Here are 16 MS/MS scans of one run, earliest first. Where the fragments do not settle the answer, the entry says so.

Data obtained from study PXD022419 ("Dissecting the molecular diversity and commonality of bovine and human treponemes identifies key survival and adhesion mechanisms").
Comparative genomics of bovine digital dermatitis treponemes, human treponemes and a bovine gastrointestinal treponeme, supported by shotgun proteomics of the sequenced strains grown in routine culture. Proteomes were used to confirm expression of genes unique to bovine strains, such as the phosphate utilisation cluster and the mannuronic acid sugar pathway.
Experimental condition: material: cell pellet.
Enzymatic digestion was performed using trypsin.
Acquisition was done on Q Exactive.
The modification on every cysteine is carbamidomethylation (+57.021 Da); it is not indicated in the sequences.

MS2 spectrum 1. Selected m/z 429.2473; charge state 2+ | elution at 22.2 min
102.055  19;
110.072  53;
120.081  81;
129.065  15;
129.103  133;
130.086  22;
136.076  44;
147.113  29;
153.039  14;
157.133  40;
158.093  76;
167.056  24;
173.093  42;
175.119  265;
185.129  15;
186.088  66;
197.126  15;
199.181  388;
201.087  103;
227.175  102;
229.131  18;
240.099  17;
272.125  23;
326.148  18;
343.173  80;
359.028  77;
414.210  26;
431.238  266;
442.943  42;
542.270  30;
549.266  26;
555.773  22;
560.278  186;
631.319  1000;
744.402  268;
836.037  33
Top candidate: ILAEANAR [high, 99%]
Precursor mass error: +3.9 ppm
Explained peaks: E immonium = 102.055, int. LA-CO = 157.133, y1-NH3 = 158.093, int. AE-CO = 173.093, y1 = 175.119, int. LA = 185.129, int. AN = 186.088, a2 = 199.181, int. AE = 201.087, b2 = 227.175, y2-NH3 = 229.131, int. AEA = 272.125, y3-NH3 = 343.173, y4-NH3 = 414.210, y4 = 431.238, y5-H2O = 542.270, y5 = 560.278, y6 = 631.319, y7 = 744.402

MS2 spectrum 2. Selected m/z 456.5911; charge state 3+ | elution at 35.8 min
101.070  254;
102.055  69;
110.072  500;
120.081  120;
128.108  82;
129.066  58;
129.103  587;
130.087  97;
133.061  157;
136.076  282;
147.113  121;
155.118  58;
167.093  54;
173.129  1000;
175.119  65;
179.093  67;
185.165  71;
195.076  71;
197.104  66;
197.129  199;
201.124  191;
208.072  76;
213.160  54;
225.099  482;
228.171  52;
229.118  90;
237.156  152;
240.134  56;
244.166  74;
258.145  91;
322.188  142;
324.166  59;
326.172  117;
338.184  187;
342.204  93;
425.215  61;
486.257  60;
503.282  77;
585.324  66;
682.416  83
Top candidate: TVSHLVEVKELN [medium, 70%]; or TVSHIVEVKELN [very low, 20%]
Leucine and isoleucine cannot be told apart here.
Explained peaks for the first candidate: E immonium = 102.055, H immonium = 110.072, y1 = 133.061, a2 = 173.129, b2 = 201.124, y2-NH3 = 229.118, int. VSH = 324.166, int. SHL = 338.184, int. LVE = 342.204, b4 = 425.215, y4-NH3 = 486.257, y4 = 503.282, y5-NH3 = 585.324

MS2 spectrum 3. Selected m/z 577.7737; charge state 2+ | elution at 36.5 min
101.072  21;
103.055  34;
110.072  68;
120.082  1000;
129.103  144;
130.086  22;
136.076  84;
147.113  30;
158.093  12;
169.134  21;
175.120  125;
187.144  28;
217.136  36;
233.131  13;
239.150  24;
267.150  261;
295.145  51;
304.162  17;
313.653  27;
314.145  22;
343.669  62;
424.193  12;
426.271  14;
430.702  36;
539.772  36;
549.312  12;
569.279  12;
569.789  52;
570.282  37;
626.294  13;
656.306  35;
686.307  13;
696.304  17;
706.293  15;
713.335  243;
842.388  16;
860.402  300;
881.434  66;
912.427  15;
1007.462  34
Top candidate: FFFGSQHER [high, 99%]
Precursor mass error: +2.0 ppm
Explained peaks: Q immonium = 101.072, H immonium = 110.072, F immonium = 120.082, y1-NH3 = 158.093, y1 = 175.120, a2 = 267.150, b2 = 295.145, y2 = 304.162, y3-NH3 = 424.193, y7 2+ = 430.702, y4 = 569.279, y5 = 656.306, y6 = 713.335, y7-H2O = 842.388, y7 = 860.402, y8 = 1007.462

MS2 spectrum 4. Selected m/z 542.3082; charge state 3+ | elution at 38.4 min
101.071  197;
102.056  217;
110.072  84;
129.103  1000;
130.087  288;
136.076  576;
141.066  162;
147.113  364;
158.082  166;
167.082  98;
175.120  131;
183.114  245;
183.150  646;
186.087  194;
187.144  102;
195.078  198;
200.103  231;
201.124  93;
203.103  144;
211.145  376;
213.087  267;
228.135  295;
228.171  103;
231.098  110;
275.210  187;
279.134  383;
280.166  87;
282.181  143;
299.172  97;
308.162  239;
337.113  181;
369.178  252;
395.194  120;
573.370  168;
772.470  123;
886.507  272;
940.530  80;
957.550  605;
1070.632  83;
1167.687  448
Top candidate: ETLNPLANAQAQVKK [high, 99%]
Precursor mass error: +5.1 ppm
Explained peaks: Q immonium = 101.071, a1 = 102.056, y1-H2O = 129.103, y1-NH3 = 130.087, y1 = 147.113, a2 = 203.103, b2-H2O = 213.087, b2 = 231.098, y2 = 275.210, int. PLA = 282.181, int. LAN = 299.172, y5 = 573.370, y7 = 772.470, y8 = 886.507, y9-NH3 = 940.530, y9 = 957.550, y10 = 1070.632, y11 = 1167.687

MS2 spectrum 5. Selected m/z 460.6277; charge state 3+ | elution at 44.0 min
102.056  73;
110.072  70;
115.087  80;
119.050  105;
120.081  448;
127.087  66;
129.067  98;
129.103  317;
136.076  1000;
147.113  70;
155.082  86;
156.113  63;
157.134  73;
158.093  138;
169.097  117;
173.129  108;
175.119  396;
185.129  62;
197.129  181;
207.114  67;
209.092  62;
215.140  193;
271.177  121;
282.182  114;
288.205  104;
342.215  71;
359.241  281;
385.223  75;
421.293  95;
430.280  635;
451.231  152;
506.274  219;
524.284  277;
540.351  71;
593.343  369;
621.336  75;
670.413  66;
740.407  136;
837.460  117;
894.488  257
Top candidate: KLVAQVAPALLEK [fairly high, 90%]
Precursor mass error: +4.7 ppm
Explained peaks: E immonium = 102.056, y1-H2O = 129.103, y1 = 147.113, b5 = 540.351, y6 = 670.413

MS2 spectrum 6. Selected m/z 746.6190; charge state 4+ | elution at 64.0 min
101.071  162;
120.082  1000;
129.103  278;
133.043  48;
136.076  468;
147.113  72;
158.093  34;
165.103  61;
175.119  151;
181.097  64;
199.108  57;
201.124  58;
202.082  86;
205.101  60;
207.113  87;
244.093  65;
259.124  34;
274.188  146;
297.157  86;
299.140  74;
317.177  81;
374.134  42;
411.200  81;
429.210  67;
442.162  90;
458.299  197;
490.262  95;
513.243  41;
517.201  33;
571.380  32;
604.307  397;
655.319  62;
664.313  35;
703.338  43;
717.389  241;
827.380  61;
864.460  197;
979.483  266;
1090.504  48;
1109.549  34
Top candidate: EGKNPFQLDSKEPTASFQDFINSEVR [fairly high, 90%]
Precursor mass error: +3.7 ppm
Explained peaks: Q immonium = 101.071, F immonium = 120.082, y1-NH3 = 158.093, y1 = 175.119, int. PT-H2O = 181.097, int. PT = 199.108, int. NS = 202.082, int. QD = 244.093, y2 = 274.188, b3-H2O = 297.157, b4-H2O = 411.200, b4 = 429.210, y4 = 490.262, y5 = 604.307, b6-H2O = 655.319, y6 = 717.389, y7 = 864.460, y8 = 979.483

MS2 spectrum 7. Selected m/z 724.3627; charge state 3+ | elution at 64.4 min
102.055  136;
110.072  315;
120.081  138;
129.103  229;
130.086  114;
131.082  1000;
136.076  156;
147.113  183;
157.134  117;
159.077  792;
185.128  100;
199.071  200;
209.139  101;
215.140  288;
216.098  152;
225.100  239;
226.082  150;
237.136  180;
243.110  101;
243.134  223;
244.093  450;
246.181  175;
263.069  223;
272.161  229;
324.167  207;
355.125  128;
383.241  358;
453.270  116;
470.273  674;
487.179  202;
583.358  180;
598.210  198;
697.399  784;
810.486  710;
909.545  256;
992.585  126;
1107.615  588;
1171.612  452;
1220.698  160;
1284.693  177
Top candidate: SALEDGANEIDM(ox)VINISHVK [high, 99%]
Precursor mass error: +4.0 ppm
Explained peaks: E immonium = 102.055, H immonium = 110.072, y1-H2O = 129.103, y1-NH3 = 130.086, a2 = 131.082, y1 = 147.113, int. AL-CO = 157.134, b2 = 159.077, int. AL = 185.128, int. HV-CO = 209.139, int. LE-CO = 215.140, int. NE-CO = 216.098, int. SH = 225.100, int. NE-H2O = 226.082, int. HV = 237.136, int. GAN = 243.110, int. LE = 243.134, int. NE = 244.093, y2 = 246.181, int. DM(ox) = 263.069, b3 = 272.161, int. SHV = 324.167, y3 = 383.241, y4 = 470.273, y5 = 583.358, y6 = 697.399, y7 = 810.486, y8 = 909.545, y9-CH4SO = 992.585, y10-CH4SO = 1107.615, y10 = 1171.612, y11-CH4SO = 1220.698, y11 = 1284.693

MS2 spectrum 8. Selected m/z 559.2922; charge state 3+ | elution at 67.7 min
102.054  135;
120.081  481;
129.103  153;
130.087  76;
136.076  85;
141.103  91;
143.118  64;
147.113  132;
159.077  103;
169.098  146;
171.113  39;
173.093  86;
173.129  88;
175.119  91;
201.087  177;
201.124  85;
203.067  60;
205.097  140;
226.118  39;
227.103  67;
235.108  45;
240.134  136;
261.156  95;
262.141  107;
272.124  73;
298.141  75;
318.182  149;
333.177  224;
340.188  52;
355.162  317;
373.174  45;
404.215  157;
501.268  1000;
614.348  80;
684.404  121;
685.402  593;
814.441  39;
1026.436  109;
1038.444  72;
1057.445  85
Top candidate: ASDSLFGLAEALPAADK [high, 99%]
Precursor mass error: +4.9 ppm
Explained peaks: E immonium = 102.054, F immonium = 120.081, y1-H2O = 129.103, y1-NH3 = 130.087, int. PA-CO = 141.103, int. GL-CO = 143.118, y1 = 147.113, b2 = 159.077, int. PA = 169.098, int. GL = 171.113, int. AE-CO = 173.093, int. SL-CO = 173.129, int. AE = 201.087, int. SL = 201.124, int. SD = 203.067, int. FG = 205.097, int. PAA = 240.134, y2 = 262.141, int. AEA = 272.124, int. LFG = 318.182, y3 = 333.177, int. PAAD = 355.162, y4 = 404.215, y5 = 501.268, y6 = 614.348

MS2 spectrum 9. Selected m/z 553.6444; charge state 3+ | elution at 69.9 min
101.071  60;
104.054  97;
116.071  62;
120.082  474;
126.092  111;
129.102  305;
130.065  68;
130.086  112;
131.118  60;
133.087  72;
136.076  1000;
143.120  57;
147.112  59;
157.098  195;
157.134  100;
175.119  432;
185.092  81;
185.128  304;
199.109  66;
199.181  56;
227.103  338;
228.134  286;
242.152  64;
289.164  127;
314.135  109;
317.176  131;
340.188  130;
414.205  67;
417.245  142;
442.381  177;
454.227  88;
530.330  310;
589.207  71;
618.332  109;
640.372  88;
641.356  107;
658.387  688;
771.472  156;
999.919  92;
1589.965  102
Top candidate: IASPELNYLQLLER [fairly high, 90%]
Precursor mass error: +4.5 ppm
Explained peaks: Q immonium = 101.071, Y immonium = 136.076, int. SP-CO = 157.098, a2 = 157.134, y1 = 175.119, int. SP = 185.092, b2 = 185.128, int. PE-CO = 199.109, int. PE = 227.103, int. LN = 228.134, int. LQ = 242.152, int. SPE = 314.135, int. PEL = 340.188, y3 = 417.245, int. PELN = 454.227, y4 = 530.330, y5-H2O = 640.372, y5-NH3 = 641.356, y5 = 658.387, y6 = 771.472

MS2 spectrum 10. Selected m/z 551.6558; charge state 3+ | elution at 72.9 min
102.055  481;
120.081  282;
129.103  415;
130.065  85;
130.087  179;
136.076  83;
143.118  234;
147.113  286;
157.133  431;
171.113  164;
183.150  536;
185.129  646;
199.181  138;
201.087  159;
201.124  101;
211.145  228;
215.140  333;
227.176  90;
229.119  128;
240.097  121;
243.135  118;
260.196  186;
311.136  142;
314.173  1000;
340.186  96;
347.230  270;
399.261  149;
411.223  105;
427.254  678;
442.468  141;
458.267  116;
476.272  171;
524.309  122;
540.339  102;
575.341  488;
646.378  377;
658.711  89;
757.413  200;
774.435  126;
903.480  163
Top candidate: LAEIIPIEQAVESLK [high, 99%]
Precursor mass error: +3.6 ppm
Explained peaks: E immonium = 102.055, y1-H2O = 129.103, y1-NH3 = 130.087, int. AV-CO = 143.118, y1 = 147.113, a2 = 157.133, int. AV = 171.113, int. IP-CO = 183.150, b2 = 185.129, int. II-CO = 199.181, int. AE = 201.087, int. SL = 201.124, int. IP = 211.145, int. EI-CO = 215.140, int. II = 227.176, int. VE = 229.119, int. EI = 243.135, y2 = 260.196, b3 = 314.173, int. PIE = 340.186, y3 = 347.230, a4 = 399.261, b4 = 427.254, y4 = 476.272, b5 = 540.339, y5 = 575.341, y6 = 646.378, y7-NH3 = 757.413, y7 = 774.435, y8 = 903.480

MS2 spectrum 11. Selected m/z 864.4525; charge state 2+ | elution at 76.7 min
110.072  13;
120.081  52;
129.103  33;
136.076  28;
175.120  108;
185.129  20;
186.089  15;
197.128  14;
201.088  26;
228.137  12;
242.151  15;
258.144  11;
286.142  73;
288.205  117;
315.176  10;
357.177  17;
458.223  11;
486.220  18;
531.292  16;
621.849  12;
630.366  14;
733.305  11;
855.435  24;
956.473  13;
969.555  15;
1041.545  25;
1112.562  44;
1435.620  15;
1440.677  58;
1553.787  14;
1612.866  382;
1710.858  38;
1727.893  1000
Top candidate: DGLAELAEEIRNELR [high, 99%]
Precursor mass error: +3.2 ppm
Explained peaks: y1 = 175.120, int. LA = 185.129, int. AE = 201.088, int. GLA = 242.151, a3 = 258.144, b3 = 286.142, y2 = 288.205, b4 = 357.177, a5 = 458.223, b5 = 486.220, y4 = 531.292, y10 2+ = 621.849, prec-H2O 2+ = 855.435, y8-NH3 = 1041.545, y9-NH3 = 1112.562, b14 = 1553.787, y14 = 1612.866, prec = 1727.893

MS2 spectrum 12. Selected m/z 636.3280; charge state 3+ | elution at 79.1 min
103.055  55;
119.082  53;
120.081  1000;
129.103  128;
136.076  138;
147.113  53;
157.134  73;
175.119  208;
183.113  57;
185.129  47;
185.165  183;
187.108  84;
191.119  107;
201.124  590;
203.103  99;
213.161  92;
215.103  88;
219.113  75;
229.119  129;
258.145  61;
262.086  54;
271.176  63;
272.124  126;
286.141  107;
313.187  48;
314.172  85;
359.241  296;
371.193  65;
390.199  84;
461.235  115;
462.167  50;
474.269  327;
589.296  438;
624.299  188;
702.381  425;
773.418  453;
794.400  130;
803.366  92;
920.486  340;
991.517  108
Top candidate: LVTCAEELAFALDDALR [high, 99%]
Precursor mass error: +6.1 ppm
Explained peaks: F immonium = 120.081, int. LA-CO = 157.134, y1 = 175.119, int. VT-H2O = 183.113, int. LA = 185.129, a2 = 185.165, int. AF-CO = 191.119, int. VT = 201.124, b2 = 213.161, int. AF = 219.113, int. TC = 262.086, y2-NH3 = 271.176, int. ELA = 314.172, y3 = 359.241, int. TCAE = 462.167, y4 = 474.269, y5 = 589.296, y6 = 702.381, y7 = 773.418, b7 = 803.366, y8 = 920.486, y9 = 991.517
Further peaks fit a co-eluting peptide: DLGVDVVIEATGIYANEK [z=3] - y1 = 147.113, b2 = 229.119, b3 = 286.141, y3 = 390.199, y4 = 461.235, y5 = 624.299

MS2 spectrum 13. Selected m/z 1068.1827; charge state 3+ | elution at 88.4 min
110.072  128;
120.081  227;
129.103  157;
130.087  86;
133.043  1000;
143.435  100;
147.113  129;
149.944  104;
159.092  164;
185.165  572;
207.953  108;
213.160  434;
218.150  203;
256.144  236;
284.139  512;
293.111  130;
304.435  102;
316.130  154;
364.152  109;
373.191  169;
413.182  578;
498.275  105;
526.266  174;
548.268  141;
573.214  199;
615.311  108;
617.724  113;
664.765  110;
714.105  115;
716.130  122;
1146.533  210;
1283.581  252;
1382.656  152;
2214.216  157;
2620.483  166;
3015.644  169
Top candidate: IVCPWEIYEALAEM(ox)VVHGSASGTAYSFAK [fairly high, 90%]
Precursor mass error: +3.5 ppm
Explained peaks: H immonium = 110.072, F immonium = 120.081, y1-H2O = 129.103, y1-NH3 = 130.087, C(cam) immonium = 133.043, y1 = 147.113, W immonium = 159.092, a2 = 185.165, b2 = 213.160, y2 = 218.150, int. YEA = 364.152, b3 = 373.191, int. PWE = 413.182, int. PWEI = 526.266, int. CPWE = 573.214, y5 = 615.311, y12 = 1146.533, y13 = 1283.581, y14 = 1382.656

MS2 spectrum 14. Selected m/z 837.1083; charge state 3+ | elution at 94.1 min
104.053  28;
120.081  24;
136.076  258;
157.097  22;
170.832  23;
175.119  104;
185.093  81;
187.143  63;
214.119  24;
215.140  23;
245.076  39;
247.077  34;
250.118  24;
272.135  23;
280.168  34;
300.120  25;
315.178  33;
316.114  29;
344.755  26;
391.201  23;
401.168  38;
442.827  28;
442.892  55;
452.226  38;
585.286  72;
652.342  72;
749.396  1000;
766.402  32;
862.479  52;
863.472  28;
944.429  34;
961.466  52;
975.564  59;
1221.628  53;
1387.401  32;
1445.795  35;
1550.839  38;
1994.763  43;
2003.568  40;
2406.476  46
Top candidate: ITPSDTLAVNYLMDLLPSLYNR [fairly high, 90%]
Precursor mass error: +3.8 ppm
Explained peaks: M immonium = 104.053, Y immonium = 136.076, int. PS-CO = 157.097, y1 = 175.119, int. PS = 185.093, a2 = 187.143, int. VN = 214.119, b2 = 215.140, int. MD = 247.077, y2-NH3 = 272.135, int. PSD = 300.120, int. NYL = 391.201, int. TPSD = 401.168, y3 = 452.226, int. PSDTLA = 585.286, y5 = 652.342, y6 = 749.396, y7 = 862.479, y8 = 975.564, y10 = 1221.628

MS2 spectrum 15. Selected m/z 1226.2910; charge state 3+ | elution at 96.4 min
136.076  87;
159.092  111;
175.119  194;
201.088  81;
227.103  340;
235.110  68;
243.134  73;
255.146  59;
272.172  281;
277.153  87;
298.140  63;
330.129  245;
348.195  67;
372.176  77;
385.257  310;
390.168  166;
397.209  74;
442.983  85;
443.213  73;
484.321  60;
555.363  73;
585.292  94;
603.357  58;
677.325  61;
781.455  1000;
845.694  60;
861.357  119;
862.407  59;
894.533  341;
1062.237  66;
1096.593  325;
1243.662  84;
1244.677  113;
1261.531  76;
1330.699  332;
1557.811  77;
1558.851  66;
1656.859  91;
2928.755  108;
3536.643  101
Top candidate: IEEALYAALPEYIDQDWVNLSFSDIPEAVLPR [fairly high, 90%]
Precursor mass error: +4.4 ppm
Explained peaks: Y immonium = 136.076, W immonium = 159.092, y1 = 175.119, int. EA = 201.088, int. PE = 227.103, b2 = 243.134, y2-NH3 = 255.146, y2 = 272.172, int. LY = 277.153, int. PEA = 298.140, int. EEA = 330.129, b3 = 372.176, y3 = 385.257, int. PEY = 390.168, int. PEAV = 397.209, b4 = 443.213, y4 = 484.321, y5 = 555.363, y7 = 781.455, y8 = 894.533, y10 = 1096.593, y11 = 1243.662, y12 = 1330.699, y14 = 1557.811

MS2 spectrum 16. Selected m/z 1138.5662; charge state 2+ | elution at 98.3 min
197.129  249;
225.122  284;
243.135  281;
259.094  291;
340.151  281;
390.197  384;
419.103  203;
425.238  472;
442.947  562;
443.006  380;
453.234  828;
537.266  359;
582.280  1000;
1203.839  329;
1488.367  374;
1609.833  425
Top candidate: (pyro)-QIDLEEASELETITALFNEK [fairly high, 90%]
Precursor mass error: +3.1 ppm
Explained peaks: a2 = 197.129, b2 = 225.122, int. LE = 243.135, int. EE = 259.094, b3 = 340.151, y3 = 390.197, a4 = 425.238, b4 = 453.234, y4 = 537.266, b5 = 582.280